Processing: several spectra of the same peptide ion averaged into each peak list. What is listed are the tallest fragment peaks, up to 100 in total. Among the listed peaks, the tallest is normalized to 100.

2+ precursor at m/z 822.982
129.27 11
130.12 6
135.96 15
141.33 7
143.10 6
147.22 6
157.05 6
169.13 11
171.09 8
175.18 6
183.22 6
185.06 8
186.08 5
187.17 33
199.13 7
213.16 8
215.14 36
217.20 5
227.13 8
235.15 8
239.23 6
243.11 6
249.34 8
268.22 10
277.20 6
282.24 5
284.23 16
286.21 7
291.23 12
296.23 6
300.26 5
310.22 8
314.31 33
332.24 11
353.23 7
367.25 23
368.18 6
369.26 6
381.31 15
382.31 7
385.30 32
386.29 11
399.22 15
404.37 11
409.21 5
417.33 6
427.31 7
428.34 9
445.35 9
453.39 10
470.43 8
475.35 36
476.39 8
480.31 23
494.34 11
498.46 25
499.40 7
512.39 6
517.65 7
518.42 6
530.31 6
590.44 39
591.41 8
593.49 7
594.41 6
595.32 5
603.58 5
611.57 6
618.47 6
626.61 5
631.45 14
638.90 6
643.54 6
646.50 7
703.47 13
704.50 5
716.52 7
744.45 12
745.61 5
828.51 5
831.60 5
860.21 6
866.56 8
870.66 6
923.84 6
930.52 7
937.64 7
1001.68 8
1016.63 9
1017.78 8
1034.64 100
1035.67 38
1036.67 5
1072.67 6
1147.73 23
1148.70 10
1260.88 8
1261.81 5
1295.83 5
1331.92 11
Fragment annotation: 147.22 (y1+) | 291.23 (y3+) | 404.37 (y4+) | 475.35 (y5+) | 590.44 (y6+) | 703.47 (y7+) | 866.56 (y8+) | 937.64 (y9+) | 1034.64 (y10+) | 1147.73 (y11+) | 1260.88 (y12+) | 1331.92 (y13+) | 215.14 (b2+) | 314.31 (b3+) | 385.30 (b4+) | 498.46 (b5+) | 611.57 (b6+) | 129.27 (y1-H2O+) | 1016.63 (y10-H2O+) | 296.23 (b3-H2O+) | 367.25 (b4-H2O+) | 480.31 (b5-H2O+) | 593.49 (b6-H2O+) | 187.17 (a2+) | 286.21 (a3+) | 470.43 (a5+) | 368.18 (b4-H2O+ M+1) | 476.39 (y5+ M+1) | 499.40 (b5+ M+1) | 591.41 (y6+ M+1) | 704.50 (y7+ M+1) | 1035.67 (y10+ M+1) | 1148.70 (y11+ M+1) | 1261.81 (y12+ M+1)
Possible peptides: {"TLVAILPAYLN[Deamidated]ALSGK": 0.99}
Chemical formula: C77H129N17O22
Monoisotopic mass: 1643.9498 Da
Matched intensity: 56%
Residues whose order the peaks leave open: T1-L2, S14-G15

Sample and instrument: Biological source: Zea mays. The data were collected using HCD fragmentation. MS2 resolution: low (0.5 m/z tolerance).